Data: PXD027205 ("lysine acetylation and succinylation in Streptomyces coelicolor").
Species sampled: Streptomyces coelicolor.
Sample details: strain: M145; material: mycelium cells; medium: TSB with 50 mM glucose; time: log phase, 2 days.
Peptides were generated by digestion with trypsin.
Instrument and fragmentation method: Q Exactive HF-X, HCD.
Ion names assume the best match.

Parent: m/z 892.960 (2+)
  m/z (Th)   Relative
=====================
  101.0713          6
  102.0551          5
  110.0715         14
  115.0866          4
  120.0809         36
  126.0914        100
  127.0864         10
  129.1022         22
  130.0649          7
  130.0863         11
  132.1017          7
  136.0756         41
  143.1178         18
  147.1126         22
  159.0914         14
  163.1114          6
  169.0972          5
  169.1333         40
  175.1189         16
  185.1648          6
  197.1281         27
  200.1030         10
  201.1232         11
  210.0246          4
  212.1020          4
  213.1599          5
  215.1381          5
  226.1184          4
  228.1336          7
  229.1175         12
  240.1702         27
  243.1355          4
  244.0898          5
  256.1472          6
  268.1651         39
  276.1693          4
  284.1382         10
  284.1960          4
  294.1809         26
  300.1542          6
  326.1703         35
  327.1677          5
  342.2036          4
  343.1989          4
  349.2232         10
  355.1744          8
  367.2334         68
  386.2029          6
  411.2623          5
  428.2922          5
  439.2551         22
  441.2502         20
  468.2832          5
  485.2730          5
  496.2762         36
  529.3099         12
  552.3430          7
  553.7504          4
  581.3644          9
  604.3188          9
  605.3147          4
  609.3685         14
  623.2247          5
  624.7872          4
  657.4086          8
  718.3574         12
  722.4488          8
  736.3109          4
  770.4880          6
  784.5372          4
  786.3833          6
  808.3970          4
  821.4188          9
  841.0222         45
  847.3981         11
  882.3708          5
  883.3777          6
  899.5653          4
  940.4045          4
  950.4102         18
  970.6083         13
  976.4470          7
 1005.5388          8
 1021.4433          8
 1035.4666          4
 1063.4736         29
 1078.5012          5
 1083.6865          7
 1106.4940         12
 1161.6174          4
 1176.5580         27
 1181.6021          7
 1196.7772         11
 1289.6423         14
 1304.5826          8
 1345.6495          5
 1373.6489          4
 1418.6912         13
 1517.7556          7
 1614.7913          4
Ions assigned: 102.0551 (immonium E), 120.0809 (immonium F), 126.0914 (immonium K(ac)-NH3), 129.1022 (y1-H2O), 130.0863 (y1-NH3), 136.0756 (immonium Y), 143.1178 (a1), 147.1126 (y1), 169.1333 (internal PV-CO), 197.1281 (internal PV), 201.1232 (internal LS), 215.1381 (internal EI-CO), 229.1175 (internal VE), 240.1702 (a2), 243.1355 (internal EI), 268.1651 (b2), 276.1693 (y2-H2O), 294.1809 (y2), 326.1703 (internal PVE), 342.2036 (internal VEI), 349.2232 (b3-H2O), 367.2334 (b3), 439.2551 (internal PVEI), 441.2502 (y3), 468.2832 (a4), 496.2762 (b4), 552.3430 (internal PVEIL), 581.3644 (a5), 604.3188 (y4), 609.3685 (b5), 718.3574 (y5), 722.4488 (b6), 847.3981 (y6), 976.4470 (y7), 1063.4736 (y8), 1176.5580 (y9), 1181.6021 (b10), 1289.6423 (y10), 1418.6912 (y11), 1517.7556 (y12), 1614.7913 (y13)
Rank 1: K[+42.0106]PVEILSEENYFFK, probability 0.99
Mods: acetylation on K1 | Elemental formula: C85H125N17O25 | Cleavages seen: 13 of 13 | Protein match: Methionine--tRNA ligase (metG, Q9F2I9) | Position in protein: 167-180 | Species: Streptomyces coelicolor | Neutral mass: 1783.905 Da | Residues whose order the peaks leave open: none